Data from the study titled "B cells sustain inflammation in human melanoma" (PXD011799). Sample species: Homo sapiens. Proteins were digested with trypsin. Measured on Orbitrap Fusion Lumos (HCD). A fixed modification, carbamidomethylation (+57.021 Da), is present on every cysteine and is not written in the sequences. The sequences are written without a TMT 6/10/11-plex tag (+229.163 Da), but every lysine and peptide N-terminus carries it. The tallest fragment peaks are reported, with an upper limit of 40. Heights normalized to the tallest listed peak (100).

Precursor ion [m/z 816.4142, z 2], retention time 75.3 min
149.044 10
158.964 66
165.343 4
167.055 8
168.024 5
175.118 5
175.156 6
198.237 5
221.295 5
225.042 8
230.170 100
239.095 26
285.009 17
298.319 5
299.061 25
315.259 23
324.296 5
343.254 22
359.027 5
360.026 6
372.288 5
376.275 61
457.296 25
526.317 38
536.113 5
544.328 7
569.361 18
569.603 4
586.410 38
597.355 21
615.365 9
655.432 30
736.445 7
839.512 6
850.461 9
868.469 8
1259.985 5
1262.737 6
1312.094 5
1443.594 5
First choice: INSAPS[Phospho]S[Phospho]PIK
Estimated confidence: possible, 55%
Lower-ranked matches: INS[Phospho]APSS[Phospho]PIK (possible, 40%)
Same sequence; the site is what is uncertain.
Protein: Transcription factor E2F8 (E2F8, A0AVK6)
Measured neutral mass: 1630.814 Da
Fragment matches under the best match: 230.170: tag ion; 376.275: y1; 526.317: b3-18; 586.410: y3; 655.432: y4-98; 457.296: b2; 315.259: a1; 343.254: b1; 597.355: b4-18; 615.365: b4; 544.328: b3